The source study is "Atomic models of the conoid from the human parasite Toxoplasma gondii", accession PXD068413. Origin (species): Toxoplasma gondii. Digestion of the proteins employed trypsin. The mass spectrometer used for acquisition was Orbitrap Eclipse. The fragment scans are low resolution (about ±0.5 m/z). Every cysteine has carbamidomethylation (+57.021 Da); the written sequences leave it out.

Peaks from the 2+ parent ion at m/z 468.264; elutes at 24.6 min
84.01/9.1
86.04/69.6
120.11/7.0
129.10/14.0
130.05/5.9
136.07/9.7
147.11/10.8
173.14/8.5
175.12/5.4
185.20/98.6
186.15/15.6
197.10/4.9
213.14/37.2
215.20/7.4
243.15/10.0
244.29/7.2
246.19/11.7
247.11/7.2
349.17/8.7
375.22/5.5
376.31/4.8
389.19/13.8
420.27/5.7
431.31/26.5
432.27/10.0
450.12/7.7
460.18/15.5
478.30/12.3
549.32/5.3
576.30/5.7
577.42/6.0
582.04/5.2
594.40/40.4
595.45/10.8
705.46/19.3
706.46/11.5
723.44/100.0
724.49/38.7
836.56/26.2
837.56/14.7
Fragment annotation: 147.11 [y1+]; 246.19 [y2+]; 431.31 [y5+]; 594.40 [y6+]; 723.44 [y7+]; 836.56 [y8+]; 213.14 [b2+]; 129.10 [y1-H2O+]; 576.30 [y6-H2O+]; 577.42 [y6-NH3+]; 705.46 [y7-H2O+]; 185.20 [a2+]; 86.04 [Imm-L/I]; 136.07 [Imm-Y]; 432.27 [y5+ isotope]; 595.45 [y6+ isotope]; 706.46 [y7-H2O+ isotope]; 724.49 [y7+ isotope]; 837.56 [y8+ isotope]
Ranked matches:
1. VLEYGGAVK | confident, 99%
Modifications: none
Elemental formula: C43H70N10O13
Intensity explained: 76%
Backbone bonds with an ion: 6 of 8
Protein's organism: Toxoplasma gondii
Observed mass: 934.513 Da
Order not fixed by the main ion series: G5-A7